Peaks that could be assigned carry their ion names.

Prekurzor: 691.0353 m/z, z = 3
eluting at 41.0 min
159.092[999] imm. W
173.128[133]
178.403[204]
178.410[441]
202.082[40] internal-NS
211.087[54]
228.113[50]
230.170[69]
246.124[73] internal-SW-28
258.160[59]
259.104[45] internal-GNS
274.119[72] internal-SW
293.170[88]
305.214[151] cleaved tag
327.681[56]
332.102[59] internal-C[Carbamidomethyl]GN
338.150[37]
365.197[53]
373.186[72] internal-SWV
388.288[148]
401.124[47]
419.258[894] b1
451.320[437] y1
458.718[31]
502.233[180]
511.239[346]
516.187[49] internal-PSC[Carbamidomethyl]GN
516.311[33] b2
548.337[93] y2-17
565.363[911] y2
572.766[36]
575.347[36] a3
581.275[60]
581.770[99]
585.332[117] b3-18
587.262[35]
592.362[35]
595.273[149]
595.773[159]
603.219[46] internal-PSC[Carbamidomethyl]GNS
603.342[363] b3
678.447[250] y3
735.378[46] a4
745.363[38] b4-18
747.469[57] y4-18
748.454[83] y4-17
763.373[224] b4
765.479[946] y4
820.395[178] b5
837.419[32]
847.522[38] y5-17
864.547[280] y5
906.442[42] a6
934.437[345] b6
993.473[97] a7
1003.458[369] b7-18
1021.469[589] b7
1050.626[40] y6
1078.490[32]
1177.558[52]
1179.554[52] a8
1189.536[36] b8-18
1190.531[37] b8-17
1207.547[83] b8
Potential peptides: {"[TMTpro]-NPSC[Carbamidomethyl]GNSWVSLNK[TMTpro]": "confident, 99%"}
Monoisotopic mass: 2070.0814 Da
Precursor error: +1.3 ppm
Matched intensity: 76%
Protein: NHS-like protein 2 (NHSL2, Q5HYW2)
Position in protein: 417-429
Taxon: Homo sapiens
Order not shown by the fragments: none

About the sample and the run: The origin of the sample is Homo sapiens. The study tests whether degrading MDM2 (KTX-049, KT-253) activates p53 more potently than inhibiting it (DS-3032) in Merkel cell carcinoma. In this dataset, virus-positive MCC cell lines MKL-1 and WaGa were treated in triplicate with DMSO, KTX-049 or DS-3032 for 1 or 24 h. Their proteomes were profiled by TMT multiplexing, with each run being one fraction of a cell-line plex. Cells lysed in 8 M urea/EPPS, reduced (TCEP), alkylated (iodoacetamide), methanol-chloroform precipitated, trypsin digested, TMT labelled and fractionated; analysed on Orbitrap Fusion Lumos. The peptides come from proteins digested with trypsin. MS/MS on Orbitrap Fusion Lumos, fragmentation by HCD.